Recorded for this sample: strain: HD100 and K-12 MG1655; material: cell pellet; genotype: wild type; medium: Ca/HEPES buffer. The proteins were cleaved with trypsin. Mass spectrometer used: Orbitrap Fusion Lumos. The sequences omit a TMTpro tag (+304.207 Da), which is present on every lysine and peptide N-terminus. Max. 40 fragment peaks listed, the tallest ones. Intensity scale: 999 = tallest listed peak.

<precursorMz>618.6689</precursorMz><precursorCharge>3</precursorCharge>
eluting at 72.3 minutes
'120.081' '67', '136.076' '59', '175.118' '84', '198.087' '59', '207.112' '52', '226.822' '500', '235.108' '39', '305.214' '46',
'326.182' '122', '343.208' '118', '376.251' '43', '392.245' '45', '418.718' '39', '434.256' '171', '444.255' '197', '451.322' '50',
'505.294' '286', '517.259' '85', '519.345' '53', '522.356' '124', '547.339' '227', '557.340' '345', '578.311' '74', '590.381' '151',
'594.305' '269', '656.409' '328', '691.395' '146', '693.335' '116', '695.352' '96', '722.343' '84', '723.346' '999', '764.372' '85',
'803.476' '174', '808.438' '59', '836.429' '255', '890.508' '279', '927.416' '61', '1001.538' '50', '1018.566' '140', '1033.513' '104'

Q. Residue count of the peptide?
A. The peptide is 14 residues long.

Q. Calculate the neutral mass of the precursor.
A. In daltons, 1852.985, from (m/z − 1.00728) × 3.

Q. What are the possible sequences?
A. {"SSDEIQSFVLTPAR": "99%"}

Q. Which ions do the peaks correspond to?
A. 120.081: immonium F | 175.118: y1 | 207.112: SF-CO internal | 235.108: SF internal | 305.214: tag ion | 326.182: y3-NH3 | 343.208: y3 | 392.245: b1 | 444.255: y4 | 557.340: y5 | 594.305: b3 | 656.409: y6 | 695.352: a4 | 723.346: b4 | 803.476: y7 | 808.438: a5 | 836.429: b5 | 890.508: y8 | 1001.538: y9-NH3 | 1018.566: y9 | 1033.513: b7-H2O

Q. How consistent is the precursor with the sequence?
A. Calculated m/z 618.6691 implies an error of -0.4 ppm.